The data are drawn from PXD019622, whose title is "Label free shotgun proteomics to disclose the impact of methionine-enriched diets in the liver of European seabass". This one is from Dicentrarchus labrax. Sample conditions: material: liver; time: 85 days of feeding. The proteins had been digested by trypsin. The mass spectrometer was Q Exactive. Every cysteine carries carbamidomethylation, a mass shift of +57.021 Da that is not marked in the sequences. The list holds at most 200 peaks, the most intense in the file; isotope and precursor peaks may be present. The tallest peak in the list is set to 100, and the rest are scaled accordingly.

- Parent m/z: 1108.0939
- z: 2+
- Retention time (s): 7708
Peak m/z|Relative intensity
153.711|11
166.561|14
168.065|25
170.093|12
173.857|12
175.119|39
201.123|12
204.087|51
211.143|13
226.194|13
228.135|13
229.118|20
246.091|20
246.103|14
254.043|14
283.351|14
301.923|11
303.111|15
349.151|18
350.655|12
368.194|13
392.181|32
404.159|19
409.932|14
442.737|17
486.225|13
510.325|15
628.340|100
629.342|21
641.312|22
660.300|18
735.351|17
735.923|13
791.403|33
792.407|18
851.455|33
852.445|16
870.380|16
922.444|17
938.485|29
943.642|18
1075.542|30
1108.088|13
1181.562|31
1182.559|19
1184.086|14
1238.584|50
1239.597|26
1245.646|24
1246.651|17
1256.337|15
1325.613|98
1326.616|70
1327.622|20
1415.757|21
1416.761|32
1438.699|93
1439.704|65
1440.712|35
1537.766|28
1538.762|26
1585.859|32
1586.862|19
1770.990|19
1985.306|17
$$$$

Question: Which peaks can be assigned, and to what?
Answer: 641.312 (y5+), 851.455 (y7+), 938.485 (y8+), 1075.542 (y9+), 1245.646 (y11+), 1415.757 (y13+), 1585.859 (y15+), 246.091 (b2+), 303.111 (b3+), 404.159 (b4+), 1108.088 (precursor++), 1246.651 (y11+ isotope), 1416.761 (y13+ isotope), 1586.862 (y15+ isotope)

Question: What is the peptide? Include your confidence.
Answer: NMGTLLGLGLGLHSPLYTETK 0.99
Probable second peptide in the scan: DLYANTVLSGGTTMYPGIADR (2+, m/z 1108.04): 175.119 (y1+), 229.118 (b2+), 392.181 (b3+), 628.340 (y6+), 791.403 (y7+), 922.444 (y8+), 1181.562 (y11+), 1238.584 (y12+), 1325.613 (y13+), 1438.699 (y14+), 1537.766 (y15+)